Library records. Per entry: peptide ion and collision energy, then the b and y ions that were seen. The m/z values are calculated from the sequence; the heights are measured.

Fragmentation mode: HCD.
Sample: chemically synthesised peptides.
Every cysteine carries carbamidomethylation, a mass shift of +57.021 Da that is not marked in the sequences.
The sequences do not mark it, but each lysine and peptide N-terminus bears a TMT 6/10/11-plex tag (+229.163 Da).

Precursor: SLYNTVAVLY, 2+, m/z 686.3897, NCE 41
182.081 8 y1
295.165 9 y2
317.202 8 b1
430.286 31 b2
593.350 45 b3
707.393 65 b4
808.440 100 b5
907.509 35 b6
978.546 37 b7
1077.614 2 b8

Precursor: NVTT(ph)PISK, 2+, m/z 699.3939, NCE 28
344.213 8 b1
376.276 13 y1
443.282 15 b2
463.308 12 y2
544.329 10 b3
673.445 100 y4
725.343 4 b4
935.480 3 b6
955.506 3 y6
1054.575 2 y7

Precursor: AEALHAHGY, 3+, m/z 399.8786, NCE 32
182.081 30 y1
239.103 16 y2
292.632 17 y5++
301.207 15 b1
349.174 2 y6++
376.162 32 y3
376.219 29 b5++
411.737 10 b6++
430.250 75 b2
447.199 13 y4
480.267 5 b7++
501.287 100 b3
508.777 8 b8++
584.258 13 y5
614.371 55 b4
697.342 2 y6
751.430 16 b5
822.467 13 b6

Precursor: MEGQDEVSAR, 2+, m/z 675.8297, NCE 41
175.119 87 y1
246.156 13 y2
333.188 5 y3
361.211 40 b1
432.257 43 y4
490.253 41 b2
547.275 18 b3
561.299 85 y5
675.333 30 b4
676.326 67 y6
790.360 100 b5
804.385 4 y7
861.406 38 y8
919.403 68 b6
990.449 26 y9
1018.471 11 b7
1105.503 6 b8

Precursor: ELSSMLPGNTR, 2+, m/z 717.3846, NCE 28
175.119 30 y1
276.167 7 y2
359.213 75 b1
472.297 43 b2
544.284 57 y5
559.329 26 b3
646.361 18 b4
657.368 19 y6
777.401 47 b5
788.408 12 y7
875.440 17 y8
890.485 100 b6
962.472 38 y9
1044.560 5 b8
1075.556 40 y10
1158.603 6 b9
1259.650 10 b10

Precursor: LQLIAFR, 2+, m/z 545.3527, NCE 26
175.119 93 y1
322.187 6 y2
343.254 54 b1
393.224 10 y3
471.313 19 b2
506.309 10 y4
584.397 41 b3
619.393 18 y5
697.481 63 b4
747.451 61 y6
768.518 100 b5
915.586 73 b6

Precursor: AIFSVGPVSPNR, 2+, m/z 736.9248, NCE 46
175.119 34 y1
289.162 3 y2
301.207 100 b1
386.215 16 y3
414.291 48 b2
473.247 10 y4
561.360 33 b3
648.392 44 b4
669.368 6 y6
726.389 10 y7
747.460 8 b5
804.482 26 b6
825.458 4 y8
912.490 6 y9
1059.558 6 y10
1172.642 3 y11

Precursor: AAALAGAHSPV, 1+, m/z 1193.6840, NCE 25
372.244 2 b2
439.230 2 y4
443.282 4 b3
556.366 9 b4
567.289 3 y6
627.403 16 b5
638.326 5 y7
684.424 11 b6
751.410 3 y8
755.461 38 b7
822.447 3 y9
892.520 49 b8
893.484 6 y10
979.552 100 b9
1076.605 1 b10

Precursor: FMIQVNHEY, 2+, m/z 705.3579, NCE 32
182.081 3 y1
311.124 2 y2
377.239 18 b1
448.183 27 y3
508.279 44 b2
550.300 53 b7++
562.226 8 y4
614.821 49 b8++
621.363 58 b3
661.294 3 y5
749.422 100 b4
789.353 1 y6
848.490 53 b5
962.533 96 b6
1033.477 1 y8
1099.592 2 b7

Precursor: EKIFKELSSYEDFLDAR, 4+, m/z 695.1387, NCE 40
175.119 15 y1
246.156 100 y2
358.739 4 b2++
359.213 3 b1
361.183 3 y3
415.281 3 b3++
445.299 1 b5+++
474.267 2 y4
488.313 8 b6+++
488.815 2 b4++
526.007 3 b7+++
555.018 4 b8+++
584.029 5 b9+++
621.336 11 y5
638.383 2 b10+++
681.397 3 b11+++
716.471 1 b2
719.740 17 b12+++
731.965 3 b6++
736.362 3 y6
768.763 1 b13+++
788.508 2 b7++
832.023 2 b8++
844.800 2 b15+++
865.405 2 y7
1028.468 1 y8
1079.106 4 b12++
1115.500 1 y9
1202.532 2 y10